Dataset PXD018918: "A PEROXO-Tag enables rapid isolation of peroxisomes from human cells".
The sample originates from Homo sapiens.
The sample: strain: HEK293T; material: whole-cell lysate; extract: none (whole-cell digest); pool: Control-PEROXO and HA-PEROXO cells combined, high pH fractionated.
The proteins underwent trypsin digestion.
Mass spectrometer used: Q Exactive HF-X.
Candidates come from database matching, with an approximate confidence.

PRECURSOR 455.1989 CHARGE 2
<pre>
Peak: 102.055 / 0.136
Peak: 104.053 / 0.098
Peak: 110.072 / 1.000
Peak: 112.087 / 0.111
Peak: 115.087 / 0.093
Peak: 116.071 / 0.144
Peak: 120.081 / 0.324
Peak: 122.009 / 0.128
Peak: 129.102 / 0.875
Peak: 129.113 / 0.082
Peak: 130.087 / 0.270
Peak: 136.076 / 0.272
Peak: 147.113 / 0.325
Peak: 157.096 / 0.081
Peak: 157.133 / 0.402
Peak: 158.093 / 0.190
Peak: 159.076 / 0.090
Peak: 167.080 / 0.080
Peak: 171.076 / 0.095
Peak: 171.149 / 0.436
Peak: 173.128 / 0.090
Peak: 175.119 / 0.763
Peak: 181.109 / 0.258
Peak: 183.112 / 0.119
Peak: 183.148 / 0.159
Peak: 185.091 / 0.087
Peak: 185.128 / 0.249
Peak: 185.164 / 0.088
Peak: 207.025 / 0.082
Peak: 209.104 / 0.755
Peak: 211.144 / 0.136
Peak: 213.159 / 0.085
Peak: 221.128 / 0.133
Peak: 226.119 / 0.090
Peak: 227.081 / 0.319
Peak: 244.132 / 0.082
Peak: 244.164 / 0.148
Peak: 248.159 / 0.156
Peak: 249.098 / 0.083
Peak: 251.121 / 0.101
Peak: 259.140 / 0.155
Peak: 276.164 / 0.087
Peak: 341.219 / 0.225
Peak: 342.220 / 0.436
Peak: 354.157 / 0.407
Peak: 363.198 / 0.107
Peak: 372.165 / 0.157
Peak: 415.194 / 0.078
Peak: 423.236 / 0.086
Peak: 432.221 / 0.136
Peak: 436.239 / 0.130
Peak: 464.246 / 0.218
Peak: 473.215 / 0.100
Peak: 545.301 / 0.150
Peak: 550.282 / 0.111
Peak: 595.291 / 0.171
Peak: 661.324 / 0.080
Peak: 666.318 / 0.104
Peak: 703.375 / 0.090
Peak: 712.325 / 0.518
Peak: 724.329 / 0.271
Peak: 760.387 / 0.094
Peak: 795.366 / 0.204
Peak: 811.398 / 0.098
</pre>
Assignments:
imm. E: 102.055
imm. R-NH3: 112.087
a1: 122.009
imm. R: 129.113
y1-NH3: 158.093
y1: 175.119
b2: 207.025
y3-NH3: 415.194
y3: 432.221
y4: 545.301
y6: 703.375
y7: 760.387
Best match: C[Methylthio]GGTLQER - 0.90
Mods: methylthio (MMTS) blocking on C1
Theoretical neutral mass: 908.3844 Da
Error: -1.3 ppm
Backbone bonds with an ion: 5 of 7
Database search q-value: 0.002
Source protein: Splicing regulator SDE2 (SDE2, Q6IQ49)
Position in protein: 415-422
Taxon: Homo sapiens
Residues whose order the peaks leave open: G3-T4, Q6-E7